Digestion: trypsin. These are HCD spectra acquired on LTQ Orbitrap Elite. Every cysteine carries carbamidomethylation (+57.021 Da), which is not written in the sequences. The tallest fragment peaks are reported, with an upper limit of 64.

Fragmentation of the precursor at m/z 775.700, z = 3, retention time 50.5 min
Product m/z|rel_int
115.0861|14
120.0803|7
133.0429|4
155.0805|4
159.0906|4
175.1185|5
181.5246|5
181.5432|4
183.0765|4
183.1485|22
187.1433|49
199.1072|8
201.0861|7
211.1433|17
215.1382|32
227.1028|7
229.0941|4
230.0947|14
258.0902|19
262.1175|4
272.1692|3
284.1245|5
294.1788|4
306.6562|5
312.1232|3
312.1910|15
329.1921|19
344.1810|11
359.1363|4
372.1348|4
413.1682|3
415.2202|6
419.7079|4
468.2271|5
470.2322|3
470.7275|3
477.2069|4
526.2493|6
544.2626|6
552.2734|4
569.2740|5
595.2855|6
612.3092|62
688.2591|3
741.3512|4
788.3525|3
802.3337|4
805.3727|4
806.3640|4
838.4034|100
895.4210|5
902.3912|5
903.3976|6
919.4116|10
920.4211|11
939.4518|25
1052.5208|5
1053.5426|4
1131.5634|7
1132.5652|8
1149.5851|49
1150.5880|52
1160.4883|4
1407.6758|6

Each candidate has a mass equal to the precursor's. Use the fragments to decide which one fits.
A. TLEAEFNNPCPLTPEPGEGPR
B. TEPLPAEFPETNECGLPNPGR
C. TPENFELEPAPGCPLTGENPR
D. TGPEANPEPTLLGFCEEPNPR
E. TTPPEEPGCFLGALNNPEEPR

A fits best. Matches among the b and y ions: 18 for A, 2 for B, 3 for C, 5 for D and 4 for E.

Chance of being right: 99%
Annotated peaks: F immonium 120.0803 | C(cam) immonium 133.0429 | internal PG 155.0805 | y1 175.1185 | internal EA-H2O 183.0765 | internal PL-CO 183.1485 | a2 187.1433 | internal TP 199.1072 | internal EA 201.0861 | internal PL 211.1433 | b2 215.1382 | internal PE 227.1028 | internal NN 229.0941 | internal PC-CO 230.0947 | internal PC 258.0902 | internal FN 262.1175 | y2 272.1692 | internal EPG 284.1245 | internal PLT-H2O 294.1788 | y6(2+) 306.6562 | internal PLT 312.1910 | y3 329.1921 | b3 344.1810 | internal NPC 372.1348 | internal EPGE 413.1682 | b4 415.2202 | y8(2+) 419.7079 | internal PCPL 468.2271 | y9(2+) 470.2322 | b5-H2O 526.2493 | b5 544.2626 | internal PCPLT 569.2740 | y6-NH3 595.2855 | y6 612.3092 | y7 741.3512 | b7-NH3 788.3525 | b7 805.3727 | y8 838.4034 | b8-NH3 902.3912 | b8 919.4116 | b8 isotope 920.4211 | y9 939.4518 | y10 1052.5208 | y11-H2O 1131.5634 | y11-NH3 1132.5652 | y11 1149.5851 | y11 isotope 1150.5880